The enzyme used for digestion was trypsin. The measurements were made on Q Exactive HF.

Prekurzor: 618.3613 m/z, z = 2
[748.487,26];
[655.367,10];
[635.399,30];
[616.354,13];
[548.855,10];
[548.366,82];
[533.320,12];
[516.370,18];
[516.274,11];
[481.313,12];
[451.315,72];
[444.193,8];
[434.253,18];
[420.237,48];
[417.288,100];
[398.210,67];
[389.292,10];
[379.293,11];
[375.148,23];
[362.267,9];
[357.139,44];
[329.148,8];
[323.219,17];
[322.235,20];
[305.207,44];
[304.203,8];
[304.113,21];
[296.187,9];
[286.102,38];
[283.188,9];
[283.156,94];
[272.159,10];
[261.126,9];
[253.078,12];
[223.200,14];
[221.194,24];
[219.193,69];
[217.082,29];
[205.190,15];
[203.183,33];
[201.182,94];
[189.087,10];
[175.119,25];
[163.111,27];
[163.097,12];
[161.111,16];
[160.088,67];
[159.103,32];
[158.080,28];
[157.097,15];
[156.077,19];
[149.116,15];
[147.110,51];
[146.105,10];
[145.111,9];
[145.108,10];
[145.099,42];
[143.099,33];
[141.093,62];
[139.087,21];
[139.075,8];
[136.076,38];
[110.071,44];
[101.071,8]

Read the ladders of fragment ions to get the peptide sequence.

With a charge of 2+, the precursor at m/z 618.3613 amounts to 1234.708 Da as a neutral molecule.

Start at 19.018 (water plus a proton) and follow the y series from the C-terminus:
y1 451.315: +432.297 = K(+304.21)
y2 548.366: +97.051 = P
y3 635.399: +87.033 = S
y4 748.487: +113.088 = L/I
Remainder from the last y ion to MH+: 487.23 = an unread stretch

From the N-terminus, the b series, with one proton (1.007) as its origin:
b2 217.082: +216.075 = possibly D + T, or E + S (order not shown)
b3 304.113: +87.031 = S
b4 375.148: +71.035 = A

Joining the ladders at b 375.148 and y 748.487: 113.09 = L/I

From these steps alone: <216.075>SALLSPK[iTRAQ8plex]. L is written for L/I.

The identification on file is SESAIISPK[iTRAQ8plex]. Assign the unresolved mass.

The gap of 216.075 is SE, calculated 216.075.
Whole peptide: calculated 1234.708 Da, measured 1234.708.

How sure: confident
Annotated peaks: 548.37 (y2), 451.32 (y1), 357.14 (b4-H2O), 286.10 (b3-H2O), 635.40 (y3), 217.08 (b2), 748.49 (y4), 375.15 (b4), 304.11 (b3), 272.16 (int(SAI)), 189.09 (a2)